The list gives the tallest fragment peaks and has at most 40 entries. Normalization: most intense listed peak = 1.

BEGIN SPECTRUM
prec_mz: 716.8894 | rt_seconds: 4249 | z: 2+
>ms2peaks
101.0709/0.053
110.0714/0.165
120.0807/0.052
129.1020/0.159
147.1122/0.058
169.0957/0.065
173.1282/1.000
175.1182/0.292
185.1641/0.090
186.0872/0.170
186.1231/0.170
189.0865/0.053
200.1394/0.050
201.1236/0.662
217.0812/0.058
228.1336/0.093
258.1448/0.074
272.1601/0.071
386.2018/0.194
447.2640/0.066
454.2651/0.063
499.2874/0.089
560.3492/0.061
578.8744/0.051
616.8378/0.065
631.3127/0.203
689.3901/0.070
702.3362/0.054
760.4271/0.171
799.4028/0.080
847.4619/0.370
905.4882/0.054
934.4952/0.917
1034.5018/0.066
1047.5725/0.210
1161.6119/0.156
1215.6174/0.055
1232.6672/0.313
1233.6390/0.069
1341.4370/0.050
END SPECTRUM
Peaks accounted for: no assignments
Rank 1: not identified

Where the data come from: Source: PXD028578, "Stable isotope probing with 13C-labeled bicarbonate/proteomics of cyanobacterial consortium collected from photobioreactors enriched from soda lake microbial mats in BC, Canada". The analysed material came from Phormidium sp. OSCR. Sample details: material: cell pellet; treatment: 13C-bicarbonate (2% 13C); setting: stirred photobioreactor, 16:8 h light:dark. Digestion protease: trypsin. Instrument = Q Exactive; fragmentation = HCD.